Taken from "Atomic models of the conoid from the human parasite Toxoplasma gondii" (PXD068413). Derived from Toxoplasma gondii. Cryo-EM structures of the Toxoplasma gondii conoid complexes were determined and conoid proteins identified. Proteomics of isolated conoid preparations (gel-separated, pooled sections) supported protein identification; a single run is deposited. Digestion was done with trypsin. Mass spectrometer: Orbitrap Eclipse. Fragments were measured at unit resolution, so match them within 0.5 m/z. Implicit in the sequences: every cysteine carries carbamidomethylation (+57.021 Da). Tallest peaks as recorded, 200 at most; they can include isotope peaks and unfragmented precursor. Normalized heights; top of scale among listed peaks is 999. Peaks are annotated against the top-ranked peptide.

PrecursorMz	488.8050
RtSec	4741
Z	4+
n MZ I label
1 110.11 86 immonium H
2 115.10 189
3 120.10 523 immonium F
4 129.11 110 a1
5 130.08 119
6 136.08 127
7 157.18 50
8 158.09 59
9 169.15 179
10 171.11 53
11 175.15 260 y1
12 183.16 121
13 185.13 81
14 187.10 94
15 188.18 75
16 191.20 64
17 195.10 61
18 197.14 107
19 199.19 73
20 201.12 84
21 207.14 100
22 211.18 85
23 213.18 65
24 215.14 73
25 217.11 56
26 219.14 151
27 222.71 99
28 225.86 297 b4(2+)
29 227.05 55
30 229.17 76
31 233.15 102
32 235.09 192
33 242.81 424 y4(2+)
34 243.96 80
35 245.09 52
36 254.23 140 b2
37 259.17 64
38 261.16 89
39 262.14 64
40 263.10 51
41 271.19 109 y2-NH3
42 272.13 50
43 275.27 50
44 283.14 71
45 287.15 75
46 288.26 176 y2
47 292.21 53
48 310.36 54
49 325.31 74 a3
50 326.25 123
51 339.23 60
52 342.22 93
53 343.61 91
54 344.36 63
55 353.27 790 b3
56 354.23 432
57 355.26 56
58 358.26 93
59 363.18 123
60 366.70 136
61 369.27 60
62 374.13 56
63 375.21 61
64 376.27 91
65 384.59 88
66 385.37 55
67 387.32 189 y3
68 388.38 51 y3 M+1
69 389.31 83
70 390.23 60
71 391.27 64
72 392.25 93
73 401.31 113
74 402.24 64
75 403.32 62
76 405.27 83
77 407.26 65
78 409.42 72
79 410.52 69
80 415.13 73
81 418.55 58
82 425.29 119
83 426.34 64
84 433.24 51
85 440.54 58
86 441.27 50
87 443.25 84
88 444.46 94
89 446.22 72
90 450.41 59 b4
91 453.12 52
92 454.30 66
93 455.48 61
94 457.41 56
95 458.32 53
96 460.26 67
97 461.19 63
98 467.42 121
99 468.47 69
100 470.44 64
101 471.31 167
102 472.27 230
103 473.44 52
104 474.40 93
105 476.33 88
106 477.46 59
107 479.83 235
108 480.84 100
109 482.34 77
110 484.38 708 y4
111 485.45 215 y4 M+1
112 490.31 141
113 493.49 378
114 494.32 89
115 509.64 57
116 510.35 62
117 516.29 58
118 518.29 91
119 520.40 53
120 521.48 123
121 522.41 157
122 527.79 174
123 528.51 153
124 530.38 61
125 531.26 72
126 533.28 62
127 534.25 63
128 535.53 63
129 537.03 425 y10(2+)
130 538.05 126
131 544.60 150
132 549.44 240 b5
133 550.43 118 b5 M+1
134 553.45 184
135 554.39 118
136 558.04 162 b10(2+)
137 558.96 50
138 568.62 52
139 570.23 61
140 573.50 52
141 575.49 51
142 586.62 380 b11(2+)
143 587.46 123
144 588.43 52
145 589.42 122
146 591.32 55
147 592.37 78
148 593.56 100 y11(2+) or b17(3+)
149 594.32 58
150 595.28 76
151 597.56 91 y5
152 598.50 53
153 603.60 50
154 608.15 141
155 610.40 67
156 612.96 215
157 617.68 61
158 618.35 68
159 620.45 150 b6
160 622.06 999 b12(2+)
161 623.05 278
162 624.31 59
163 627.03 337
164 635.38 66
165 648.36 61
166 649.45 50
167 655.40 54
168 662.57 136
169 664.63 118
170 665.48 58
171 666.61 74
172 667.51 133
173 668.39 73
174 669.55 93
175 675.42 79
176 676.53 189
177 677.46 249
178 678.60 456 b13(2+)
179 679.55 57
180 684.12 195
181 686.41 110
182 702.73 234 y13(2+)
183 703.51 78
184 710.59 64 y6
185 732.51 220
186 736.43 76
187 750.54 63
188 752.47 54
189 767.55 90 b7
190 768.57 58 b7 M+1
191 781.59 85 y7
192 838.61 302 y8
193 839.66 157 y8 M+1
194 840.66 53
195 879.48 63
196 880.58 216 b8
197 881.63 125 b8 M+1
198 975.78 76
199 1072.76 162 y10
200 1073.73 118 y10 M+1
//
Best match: RPVPVAFLPHGALLPVIR
Conf.: secure, 99%
PTMs: none; Elemental formula: C94H154N26O19; Theoretical neutral mass: 1951.1884 Da; Share of listed intensity explained: 37%; Neutral mass: 1951.191 Da